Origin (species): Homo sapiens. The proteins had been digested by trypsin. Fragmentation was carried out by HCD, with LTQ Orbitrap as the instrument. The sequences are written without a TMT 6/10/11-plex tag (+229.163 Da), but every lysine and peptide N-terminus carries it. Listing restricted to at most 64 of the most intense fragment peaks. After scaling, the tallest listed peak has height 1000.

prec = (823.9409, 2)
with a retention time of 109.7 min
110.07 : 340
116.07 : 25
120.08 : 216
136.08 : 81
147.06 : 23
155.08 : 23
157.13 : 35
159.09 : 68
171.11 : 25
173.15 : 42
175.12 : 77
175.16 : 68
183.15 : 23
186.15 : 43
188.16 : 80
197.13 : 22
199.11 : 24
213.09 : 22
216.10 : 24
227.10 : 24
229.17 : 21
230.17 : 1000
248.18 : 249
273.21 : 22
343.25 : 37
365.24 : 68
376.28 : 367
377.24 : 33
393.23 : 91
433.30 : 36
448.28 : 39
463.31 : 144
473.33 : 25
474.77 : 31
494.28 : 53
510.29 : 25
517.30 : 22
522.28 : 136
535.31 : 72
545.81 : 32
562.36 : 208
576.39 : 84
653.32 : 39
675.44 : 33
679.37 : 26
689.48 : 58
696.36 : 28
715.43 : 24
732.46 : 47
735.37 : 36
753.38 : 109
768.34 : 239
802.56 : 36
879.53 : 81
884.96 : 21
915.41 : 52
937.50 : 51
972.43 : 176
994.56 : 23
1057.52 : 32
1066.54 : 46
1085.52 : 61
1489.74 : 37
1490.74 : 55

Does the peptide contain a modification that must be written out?
No, there is none to report.

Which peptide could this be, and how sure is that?
YEMDFGIWK 0.99

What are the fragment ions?
m/z 376.28: y1
m/z 562.36: y2
m/z 675.44: y3
m/z 732.46: y4
m/z 879.53: y5
m/z 994.56: y6
m/z 393.23: b1
m/z 522.28: b2
m/z 653.32: b3
m/z 768.34: b4
m/z 915.41: b5
m/z 972.43: b6
m/z 1085.52: b7
m/z 365.24: a1
m/z 494.28: a2
m/z 1057.52: a7
m/z 120.08: immonium F
m/z 136.08: immonium Y
m/z 159.09: immonium W
m/z 230.17: whole tag

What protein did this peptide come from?
Nuclear pore complex protein Nup107 (NUP107, P57740), residues 795 to 803.

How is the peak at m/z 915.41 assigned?
m/z 915.41 corresponds to b5, i.e. the first 5 residues (YEMDF), charge 1+.